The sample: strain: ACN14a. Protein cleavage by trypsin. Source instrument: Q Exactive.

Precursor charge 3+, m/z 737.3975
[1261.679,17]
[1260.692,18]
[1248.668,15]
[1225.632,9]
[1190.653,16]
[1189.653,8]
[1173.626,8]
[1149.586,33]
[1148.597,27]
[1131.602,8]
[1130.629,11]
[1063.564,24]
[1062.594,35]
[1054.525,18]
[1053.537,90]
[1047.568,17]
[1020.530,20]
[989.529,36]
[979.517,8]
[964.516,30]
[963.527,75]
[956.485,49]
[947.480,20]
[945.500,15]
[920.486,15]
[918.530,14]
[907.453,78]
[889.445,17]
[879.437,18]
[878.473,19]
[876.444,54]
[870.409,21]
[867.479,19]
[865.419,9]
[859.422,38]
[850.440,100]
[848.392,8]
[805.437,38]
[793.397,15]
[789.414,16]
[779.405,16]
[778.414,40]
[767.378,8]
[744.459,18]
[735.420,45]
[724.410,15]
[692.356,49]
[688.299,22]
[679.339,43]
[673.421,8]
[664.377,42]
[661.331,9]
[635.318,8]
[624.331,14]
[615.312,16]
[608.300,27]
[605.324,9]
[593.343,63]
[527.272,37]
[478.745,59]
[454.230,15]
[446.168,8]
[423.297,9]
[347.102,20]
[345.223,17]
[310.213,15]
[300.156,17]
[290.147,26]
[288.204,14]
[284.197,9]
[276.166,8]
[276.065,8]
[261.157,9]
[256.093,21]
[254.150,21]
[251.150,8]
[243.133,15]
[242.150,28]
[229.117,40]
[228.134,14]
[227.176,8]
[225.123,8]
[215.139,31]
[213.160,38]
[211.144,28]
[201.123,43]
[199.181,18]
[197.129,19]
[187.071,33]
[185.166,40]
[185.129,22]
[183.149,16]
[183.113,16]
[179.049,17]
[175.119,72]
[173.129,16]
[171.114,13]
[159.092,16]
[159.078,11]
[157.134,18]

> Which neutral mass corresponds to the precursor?
(m/z − 1.00728) × 3 = 2209.171 Da.

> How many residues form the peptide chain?
Peptide length = 20 residues.

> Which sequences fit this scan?
EVHELAVELQVLDAAGFLTR 99%

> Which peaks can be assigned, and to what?
y8 (850.440); b8 (907.453); y9 (963.527); y1 (175.119); y5 (593.343); y7 (735.420); b6 (679.339); a2 (201.123); y6 (664.377); b2 (229.117); b7 (778.414); y10 (1062.594); b5 (608.300); b10 (1148.597); b9 (1020.530); internal AVE (300.156); b8-H2O (889.445); y11 (1190.653); b8(2+) (454.230); b11(2+) (624.331); internal LAV (284.197); b6-H2O (661.331); y2 (276.166); y11-NH3 (1173.626)

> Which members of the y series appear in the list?
y1, y2, y5, y6, y7, y8, y9, y10 and y11.

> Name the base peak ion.
The identity of the m/z 850.440 peak is y8: the last 8 residues (DAAGFLTR), charge 1+.

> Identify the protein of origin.
Uncharacterized protein (FRAAL0642, Q0RSY8), residues 103 to 122.

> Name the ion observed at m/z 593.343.
The identity of the m/z 593.343 peak is y5: the last 5 residues (GFLTR), charge 1+.